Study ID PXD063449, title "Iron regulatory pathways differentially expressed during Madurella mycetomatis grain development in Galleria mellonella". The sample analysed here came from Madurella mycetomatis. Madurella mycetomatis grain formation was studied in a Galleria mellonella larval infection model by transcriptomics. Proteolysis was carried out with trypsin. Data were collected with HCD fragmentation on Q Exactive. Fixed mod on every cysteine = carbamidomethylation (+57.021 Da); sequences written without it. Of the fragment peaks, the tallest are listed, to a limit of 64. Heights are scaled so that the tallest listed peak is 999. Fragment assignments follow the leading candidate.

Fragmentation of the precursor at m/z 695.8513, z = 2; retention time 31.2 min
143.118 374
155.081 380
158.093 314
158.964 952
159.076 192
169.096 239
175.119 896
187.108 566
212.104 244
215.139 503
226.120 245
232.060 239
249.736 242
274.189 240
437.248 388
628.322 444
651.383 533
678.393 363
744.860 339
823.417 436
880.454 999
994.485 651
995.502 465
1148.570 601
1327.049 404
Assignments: y1 +R 175.119, y3 +VY 437.248, y5 +TI 651.383, y8 +GGD 880.454, y11 +GPN 1148.570, y1-17 158.093, a2 215.139, internal GP 155.081, internal PN 212.104
Peptide: IEGPNGGDTIVYR
ID confidence: secure, 99%
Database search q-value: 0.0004; Protein: dihydrolipoyllysine-residue succinyltransferase (MMYC01_207308, A0A175VT17); Stretches of unproven order: I1-E2, G3-N5, G6-D8, T9-I10, V11-Y12